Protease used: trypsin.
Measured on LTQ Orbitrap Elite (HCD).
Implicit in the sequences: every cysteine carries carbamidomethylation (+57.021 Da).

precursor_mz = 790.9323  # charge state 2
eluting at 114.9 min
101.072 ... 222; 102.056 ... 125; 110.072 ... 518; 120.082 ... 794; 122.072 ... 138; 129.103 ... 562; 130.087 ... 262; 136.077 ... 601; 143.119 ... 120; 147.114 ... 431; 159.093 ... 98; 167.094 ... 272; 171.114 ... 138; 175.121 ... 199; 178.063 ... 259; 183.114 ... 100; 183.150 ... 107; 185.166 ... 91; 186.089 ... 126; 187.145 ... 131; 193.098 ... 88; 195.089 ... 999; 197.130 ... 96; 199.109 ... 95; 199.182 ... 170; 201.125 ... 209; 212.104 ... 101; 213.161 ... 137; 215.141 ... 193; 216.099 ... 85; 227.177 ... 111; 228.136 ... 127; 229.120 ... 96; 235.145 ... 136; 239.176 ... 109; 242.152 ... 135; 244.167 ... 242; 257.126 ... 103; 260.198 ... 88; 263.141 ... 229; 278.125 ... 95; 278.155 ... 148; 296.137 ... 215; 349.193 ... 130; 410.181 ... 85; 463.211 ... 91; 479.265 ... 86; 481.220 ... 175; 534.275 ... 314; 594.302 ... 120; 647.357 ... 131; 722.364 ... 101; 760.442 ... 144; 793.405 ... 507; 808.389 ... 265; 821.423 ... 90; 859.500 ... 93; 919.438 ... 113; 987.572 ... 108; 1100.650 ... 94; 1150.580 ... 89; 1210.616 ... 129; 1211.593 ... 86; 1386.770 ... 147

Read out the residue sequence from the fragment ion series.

Precursor (2+) at m/z 790.9323: neutral mass 1579.850 Da.

y series, C-terminal end first, starting from the mass of water plus a proton (19.018):
y1 147.114: +128.096 = K
y2 278.155: +131.041 = M
y3 349.193: +71.038 = A
y5 534.275: +185.082 = a gap consistent with A + N, or G + Q
y6 647.357: +113.082 = L/I
y7 760.442: +113.085 = L/I
y9 987.572: +227.130 = a gap consistent with A + R, or L/I + N, or Q + V
y10 1100.650: +113.078 = L/I
The last y ion falls 480.21 short of MH+, which corresponds to a gap, not read here

b series from the N-terminal end, starting value H+ (1.007):
b2 195.089: +194.082 = a gap consistent with G + H
b3 296.137: +101.048 = T
b4 410.181: +114.044 = N
b5 481.220: +71.039 = A
b6 594.302: +113.082 = L/I
b7 722.364: +128.062 = Q
b8 821.423: +99.059 = V

These steps get as far as [gap 194.082]TNALQVLL[gap 185.082]AMK, leaving the gaps open. Any L could be I.

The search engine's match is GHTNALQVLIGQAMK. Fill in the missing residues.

GH weighs 194.080, for the gap of 194.082.
GQ weighs 185.080, for the gap of 185.082.
The peptide's calculated mass is 1579.850 Da.

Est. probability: 90%
Assigned peaks:
| m/z | ion |
|---|---|
| 147.114 | y1 |
| 278.155 | y2 |
| 349.193 | y3 |
| 534.275 | y5 |
| 647.357 | y6 |
| 760.442 | y7 |
| 987.572 | y9 |
| 1100.650 | y10 |
| 195.089 | b2 |
| 296.137 | b3 |
| 410.181 | b4 |
| 481.220 | b5 |
| 594.302 | b6 |
| 722.364 | b7 |
| 821.423 | b8 |
| 129.103 | y1-H2O |
| 130.087 | y1-NH3 |
| 278.125 | b3-H2O |
| 463.211 | b5-H2O |
| 167.094 | a2 |
| 257.126 | int(GQA) |
| 101.072 | imm. Q |
| 110.072 | imm. H |